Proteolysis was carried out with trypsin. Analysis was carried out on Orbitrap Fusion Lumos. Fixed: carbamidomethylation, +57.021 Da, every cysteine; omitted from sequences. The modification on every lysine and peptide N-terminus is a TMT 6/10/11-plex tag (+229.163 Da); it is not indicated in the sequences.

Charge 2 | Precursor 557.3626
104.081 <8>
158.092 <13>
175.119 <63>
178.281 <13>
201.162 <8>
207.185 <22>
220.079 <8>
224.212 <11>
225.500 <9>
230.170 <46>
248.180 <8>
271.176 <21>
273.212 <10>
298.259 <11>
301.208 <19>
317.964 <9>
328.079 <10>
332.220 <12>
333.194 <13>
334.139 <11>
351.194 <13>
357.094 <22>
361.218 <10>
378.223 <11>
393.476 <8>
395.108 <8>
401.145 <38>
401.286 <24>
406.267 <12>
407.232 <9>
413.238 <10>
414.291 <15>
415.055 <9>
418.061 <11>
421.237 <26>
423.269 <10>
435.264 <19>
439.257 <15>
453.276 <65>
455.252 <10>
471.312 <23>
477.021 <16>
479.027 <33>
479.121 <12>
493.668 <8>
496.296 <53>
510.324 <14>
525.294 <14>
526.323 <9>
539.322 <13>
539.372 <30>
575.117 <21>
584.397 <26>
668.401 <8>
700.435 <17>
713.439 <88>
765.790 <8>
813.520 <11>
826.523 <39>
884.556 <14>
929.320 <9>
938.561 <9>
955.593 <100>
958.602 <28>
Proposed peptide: ALGIELLR (secure)
Modifications: only the fixed ones
Elemental formula: C48[13C]4H93N12[15N]O13
Precursor error: -1.2 ppm
Share of listed intensity explained: 33%
Cleavages seen: 7 of 7
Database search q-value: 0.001
Precursor neutral mass: 1112.711 Da
Fragment assignments:
104.081 <8> "n/a"
158.092 <13> "y1-NH3"
175.119 <63> "y1"
178.281 <13> "n/a"
201.162 <8> "n/a"
207.185 <22> "n/a"
220.079 <8> "n/a"
224.212 <11> "n/a"
225.500 <9> "n/a"
230.170 <46> "intact tag"
248.180 <8> "n/a"
271.176 <21> "y2-NH3"
273.212 <10> "a1"
298.259 <11> "n/a"
301.208 <19> "b1"
317.964 <9> "n/a"
328.079 <10> "n/a"
332.220 <12> "n/a"
333.194 <13> "n/a"
334.139 <11> "n/a"
351.194 <13> "n/a"
357.094 <22> "n/a"
361.218 <10> "n/a"
378.223 <11> "n/a"
393.476 <8> "n/a"
395.108 <8> "n/a"
401.145 <38> "n/a"
401.286 <24> "y3"
406.267 <12> "n/a"
407.232 <9> "n/a"
413.238 <10> "int. LGIE"
414.291 <15> "b2"
415.055 <9> "n/a"
418.061 <11> "n/a"
421.237 <26> "n/a"
423.269 <10> "n/a"
435.264 <19> "n/a"
439.257 <15> "n/a"
453.276 <65> "n/a"
455.252 <10> "n/a"
471.312 <23> "b3"
477.021 <16> "n/a"
479.027 <33> "n/a"
479.121 <12> "n/a"
493.668 <8> "n/a"
496.296 <53> "n/a"
510.324 <14> "n/a"
525.294 <14> "n/a"
526.323 <9> "n/a"
539.322 <13> "n/a"
539.372 <30> "n/a"
575.117 <21> "n/a"
584.397 <26> "b4"
668.401 <8> "n/a"
700.435 <17> "y6"
713.439 <88> "b5"
765.790 <8> "n/a"
813.520 <11> "y7"
826.523 <39> "b6"
884.556 <14> "n/a"
929.320 <9> "n/a"
938.561 <9> "n/a"
955.593 <100> "n/a"
958.602 <28> "n/a"